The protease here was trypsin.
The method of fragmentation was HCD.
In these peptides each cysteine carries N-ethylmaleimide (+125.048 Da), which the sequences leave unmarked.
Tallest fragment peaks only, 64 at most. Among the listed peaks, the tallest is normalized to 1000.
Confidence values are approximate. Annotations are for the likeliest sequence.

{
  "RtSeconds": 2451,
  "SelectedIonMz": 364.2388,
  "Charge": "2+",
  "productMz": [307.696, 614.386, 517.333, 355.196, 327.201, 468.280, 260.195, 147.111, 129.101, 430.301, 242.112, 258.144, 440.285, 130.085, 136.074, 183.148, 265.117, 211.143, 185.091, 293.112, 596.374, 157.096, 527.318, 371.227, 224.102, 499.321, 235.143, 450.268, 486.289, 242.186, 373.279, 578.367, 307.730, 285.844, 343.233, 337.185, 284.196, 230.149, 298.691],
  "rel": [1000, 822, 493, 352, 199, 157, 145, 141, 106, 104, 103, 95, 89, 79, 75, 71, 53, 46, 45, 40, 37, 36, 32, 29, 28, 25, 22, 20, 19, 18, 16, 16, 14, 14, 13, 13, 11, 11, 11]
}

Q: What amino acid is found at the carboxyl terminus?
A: Lysine (K).

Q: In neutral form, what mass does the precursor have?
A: 726.463 Da, from (m/z − 1.00728) × 2.

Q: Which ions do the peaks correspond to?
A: y(1) at 147.111; y(2) at 260.195; y(3) at 373.279; y(4) at 430.301; y(5) at 517.333; y(6) at 614.386; y(6)++ at 307.696; b(2) at 211.143; b(4) at 355.196; b(5) at 468.280; y(1)-H2O at 129.101; y(1)-NH3 at 130.085; y(2)-H2O at 242.186; y(5)-H2O at 499.321; y(6)-H2O at 596.374; y(6)-H2O++ at 298.691; b(4)-H2O at 337.185; b(5)-H2O at 450.268; a(2) at 183.148; a(4) at 327.201; a(5) at 440.285; int(PS-CO) at 157.096; int(PS) at 185.091; int(PSG-H2O) at 224.102; int(PSG) at 242.112; int(SGI) at 258.144; int(GII) at 284.196; int(SGII) at 371.227

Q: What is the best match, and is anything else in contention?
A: LPSGIIK, confident, 99%

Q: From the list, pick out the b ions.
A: b2, b4 and b5.